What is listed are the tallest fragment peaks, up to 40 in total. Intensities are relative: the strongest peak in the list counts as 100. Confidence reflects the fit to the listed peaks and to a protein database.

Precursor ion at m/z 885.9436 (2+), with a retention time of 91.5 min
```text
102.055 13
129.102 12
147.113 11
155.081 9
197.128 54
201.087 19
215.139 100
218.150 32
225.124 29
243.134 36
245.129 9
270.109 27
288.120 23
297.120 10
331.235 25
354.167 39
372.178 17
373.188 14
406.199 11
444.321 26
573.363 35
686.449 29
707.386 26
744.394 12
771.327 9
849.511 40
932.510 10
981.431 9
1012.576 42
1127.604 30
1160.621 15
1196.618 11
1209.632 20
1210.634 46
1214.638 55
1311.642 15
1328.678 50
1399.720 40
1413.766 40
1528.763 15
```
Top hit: ELEANSDYYIELLAK
Estimated confidence: confident, 99%
Matched intensity: 69%
Source protein: ATP-dependent Clp protease proteolytic subunit (KIW84_065795, A0A9D5AAQ2)
Location: 284-298
Protein's organism: Pisum sativum
Matched peaks: a1 (102.055), y1-H2O (129.102), y1 (147.113), internal EA (201.087), a2 (215.139), y2 (218.150), b2-H2O (225.124), b2 (243.134), y3 (331.235), b3-H2O (354.167), b3 (372.178), internal YIE (406.199), y4 (444.321), y5 (573.363), y6 (686.449), y7 (849.511), y8 (1012.576), y9 (1127.604), y10-H2O (1196.618), y10 (1214.638), y11-NH3 (1311.642), y11 (1328.678), y12 (1399.720), y13 (1528.763)

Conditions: The biological material was derived from Lathyrus oleraceus. Digestion was done with trypsin. The mass spectrometer was Orbitrap Eclipse.